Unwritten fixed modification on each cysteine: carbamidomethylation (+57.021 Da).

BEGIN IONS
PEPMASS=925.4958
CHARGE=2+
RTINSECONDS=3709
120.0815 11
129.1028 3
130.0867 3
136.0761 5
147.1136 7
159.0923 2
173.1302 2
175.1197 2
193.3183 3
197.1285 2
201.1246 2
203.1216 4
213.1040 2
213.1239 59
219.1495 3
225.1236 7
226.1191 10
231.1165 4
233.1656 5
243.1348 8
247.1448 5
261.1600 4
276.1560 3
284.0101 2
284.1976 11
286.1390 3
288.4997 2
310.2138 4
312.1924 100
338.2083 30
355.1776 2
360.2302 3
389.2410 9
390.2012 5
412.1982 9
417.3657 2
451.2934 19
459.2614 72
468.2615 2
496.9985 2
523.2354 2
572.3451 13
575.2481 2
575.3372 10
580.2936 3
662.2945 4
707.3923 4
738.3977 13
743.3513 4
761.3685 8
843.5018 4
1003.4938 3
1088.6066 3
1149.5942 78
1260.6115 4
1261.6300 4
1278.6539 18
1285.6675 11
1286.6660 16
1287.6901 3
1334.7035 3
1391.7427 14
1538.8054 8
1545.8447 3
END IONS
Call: (ac)-AVVFLEPQWYSVLEK
How sure: confident
Modifications: acetylation on the N-terminus; Chemical formula: C90H132N18O24; Calculated mass: 1848.9662 Da; Organism: Homo sapiens; Observed mass: 1848.977 Da
Peaks accounted for:
ion	m/z
y1	147.1136
y2	276.1560
y3	389.2410
y5	575.3372
y6	738.3977
y9	1149.5942
y10	1278.6539
y11	1391.7427
y12	1538.8054
b2	213.1239
b3	312.1924
b4	459.2614
b5	572.3451
y1-H2O	129.1028
y1-NH3	130.0867
y10-H2O	1260.6115
y10-NH3	1261.6300
a3	284.1976
internal-VF-CO	219.1495
internal-LE-H2O	225.1236
internal-PQ	226.1191
internal-FL-CO	233.1656
internal-LE	243.1348
internal-VF	247.1448
internal-FL	261.1600
internal-VFL	360.2302
internal-FLE	390.2012
internal-PQW	412.1982
internal-PQWYS	662.2945
internal-PQWYSV	761.3685
imm F	120.0815
imm Y	136.0761
imm W	159.0923

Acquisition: This one is from Homo sapiens. The protease used was trypsin. Precursor fragmentation: HCD.